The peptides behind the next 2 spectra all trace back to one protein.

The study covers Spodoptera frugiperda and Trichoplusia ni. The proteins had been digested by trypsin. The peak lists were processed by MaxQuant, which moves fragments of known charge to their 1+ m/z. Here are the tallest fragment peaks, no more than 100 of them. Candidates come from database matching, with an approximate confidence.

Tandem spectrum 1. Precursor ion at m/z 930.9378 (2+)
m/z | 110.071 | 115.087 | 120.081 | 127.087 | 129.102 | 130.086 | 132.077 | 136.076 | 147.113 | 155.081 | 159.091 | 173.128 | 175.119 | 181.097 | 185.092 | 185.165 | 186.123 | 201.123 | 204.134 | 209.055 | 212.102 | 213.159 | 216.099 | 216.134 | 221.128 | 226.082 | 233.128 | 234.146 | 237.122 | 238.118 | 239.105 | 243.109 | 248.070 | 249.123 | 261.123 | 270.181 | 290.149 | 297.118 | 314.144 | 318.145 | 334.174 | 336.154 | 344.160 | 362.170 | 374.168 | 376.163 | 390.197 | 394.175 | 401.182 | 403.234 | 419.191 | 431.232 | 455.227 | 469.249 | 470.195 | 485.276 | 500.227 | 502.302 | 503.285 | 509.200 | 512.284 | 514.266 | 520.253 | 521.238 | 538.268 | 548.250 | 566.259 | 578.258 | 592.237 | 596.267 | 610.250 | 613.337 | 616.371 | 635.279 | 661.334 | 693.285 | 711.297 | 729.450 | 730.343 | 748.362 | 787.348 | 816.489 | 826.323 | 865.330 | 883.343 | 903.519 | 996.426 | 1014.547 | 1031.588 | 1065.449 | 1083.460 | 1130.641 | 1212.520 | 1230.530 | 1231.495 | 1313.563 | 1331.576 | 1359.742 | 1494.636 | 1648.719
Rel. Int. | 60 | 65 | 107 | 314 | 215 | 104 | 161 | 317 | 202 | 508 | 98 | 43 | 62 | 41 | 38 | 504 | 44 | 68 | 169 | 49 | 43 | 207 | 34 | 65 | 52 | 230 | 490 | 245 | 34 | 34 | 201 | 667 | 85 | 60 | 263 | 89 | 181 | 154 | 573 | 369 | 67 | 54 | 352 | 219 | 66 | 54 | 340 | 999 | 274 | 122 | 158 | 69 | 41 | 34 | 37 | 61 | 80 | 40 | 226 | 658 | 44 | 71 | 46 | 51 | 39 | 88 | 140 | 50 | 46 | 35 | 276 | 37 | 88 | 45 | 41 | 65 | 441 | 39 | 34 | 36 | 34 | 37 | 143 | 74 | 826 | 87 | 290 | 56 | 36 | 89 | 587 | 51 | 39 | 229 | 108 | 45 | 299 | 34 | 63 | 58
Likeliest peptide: VLGPYTFSIGDTTN[Deamidated]C[Carbamidomethyl]SK (confident)
Matched peaks: 147.11 y1, 234.15 y2, 394.18 y3, 509.20 y4, 610.25 y5, 711.30 y6, 826.32 y7, 883.34 y8, 996.43 y9, 1083.46 y10, 1230.53 y11, 1331.58 y12, 1494.64 y13, 1648.72 y15, 213.16 b2, 270.18 b3, 129.10 y1-H2O, 130.09 y1-NH3, 216.13 y2-H2O, 376.16 y3-H2O, 592.24 y5-H2O, 693.29 y6-H2O, 865.33 y8-H2O, 1065.45 y10-H2O, 1212.52 y11-H2O, 1313.56 y12-H2O, 787.35 y14-H2O²⁺, 512.28 b5-H2O, 613.34 b6-H2O, 185.17 a2, 127.09 internal GP-CO, 155.08 internal GP, 173.13 internal SI-CO, 201.12 internal SI, 221.13 internal TF-CO, 233.13 internal PY-CO, 248.07 internal C[Carbamidomethyl]S, 249.12 internal TF, 261.12 internal PY, 318.15 internal GPY, 336.15 internal TFS, 344.16 internal PYT-H2O, 362.17 internal PYT, 419.19 internal GPYT, 596.27 internal PYTFS, 120.08 imm(F), 136.08 imm(Y)

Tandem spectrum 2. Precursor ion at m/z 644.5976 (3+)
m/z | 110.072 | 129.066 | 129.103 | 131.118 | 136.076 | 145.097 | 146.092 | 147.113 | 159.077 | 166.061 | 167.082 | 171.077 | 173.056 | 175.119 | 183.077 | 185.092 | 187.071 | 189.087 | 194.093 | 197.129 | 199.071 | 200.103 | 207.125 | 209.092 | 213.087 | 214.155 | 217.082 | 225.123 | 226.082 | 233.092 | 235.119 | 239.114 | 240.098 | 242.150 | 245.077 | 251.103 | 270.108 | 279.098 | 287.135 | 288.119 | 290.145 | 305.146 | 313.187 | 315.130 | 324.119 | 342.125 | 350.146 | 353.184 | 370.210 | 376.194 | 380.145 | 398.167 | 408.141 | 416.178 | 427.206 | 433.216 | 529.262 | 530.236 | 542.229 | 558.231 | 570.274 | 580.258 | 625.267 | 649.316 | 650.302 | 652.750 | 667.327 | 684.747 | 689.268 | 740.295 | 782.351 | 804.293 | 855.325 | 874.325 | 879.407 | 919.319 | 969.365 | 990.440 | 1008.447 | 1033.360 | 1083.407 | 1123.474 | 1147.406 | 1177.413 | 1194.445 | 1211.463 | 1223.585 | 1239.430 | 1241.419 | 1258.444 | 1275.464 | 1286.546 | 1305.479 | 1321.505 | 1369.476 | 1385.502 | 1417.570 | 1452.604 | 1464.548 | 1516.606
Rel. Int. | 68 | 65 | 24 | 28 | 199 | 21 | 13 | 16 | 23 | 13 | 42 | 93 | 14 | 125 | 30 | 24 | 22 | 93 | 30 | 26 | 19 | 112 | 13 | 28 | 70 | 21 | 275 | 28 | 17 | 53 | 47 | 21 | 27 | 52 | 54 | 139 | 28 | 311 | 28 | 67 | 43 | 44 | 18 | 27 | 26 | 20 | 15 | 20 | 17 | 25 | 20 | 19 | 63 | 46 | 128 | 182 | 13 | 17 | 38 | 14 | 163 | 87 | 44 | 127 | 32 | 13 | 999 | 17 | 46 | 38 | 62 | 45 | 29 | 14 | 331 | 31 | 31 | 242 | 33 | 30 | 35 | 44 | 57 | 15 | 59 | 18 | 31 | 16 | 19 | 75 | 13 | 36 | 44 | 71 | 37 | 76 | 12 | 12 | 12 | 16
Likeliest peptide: TDAQLQQNNDDM[Oxidation]DHDR (confident)
Matched peaks: 175.12 y1, 290.15 y2, 427.21 y3, 542.23 y4, 689.27 y5, 804.29 y6, 919.32 y7, 1033.36 y8, 1147.41 y9, 1275.46 y10, 1516.61 y12, 217.08 b2, 288.12 b3, 416.18 b4, 529.26 b5, 625.27 y5-CH4SO, 740.30 y6-CH4SO, 855.33 y7-CH4SO, 969.37 y8-CH4SO, 1083.41 y9-CH4SO, 1211.46 y10-CH4SO, 1258.44 y10-NH3, 1385.50 y11-H2O, 1452.60 y12-CH4SO, 199.07 b2-H2O, 270.11 b3-H2O, 398.17 b4-H2O, 189.09 a2, 313.19 internal AQL, 315.13 internal DAQ, 370.21 internal QLQ, 110.07 imm(H)

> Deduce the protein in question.
E1 ubiquitin-activating enzyme (LOC118269427, A0A2H1X2R9, Spodoptera frugiperda).

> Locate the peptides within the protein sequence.
VLGPYTFSIGDTTNCSK (262-278), TDAQLQQNNDDMDHDR (798-813).

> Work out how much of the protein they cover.
The sequence coverage is 33 of 1040 residues, equal to 3%.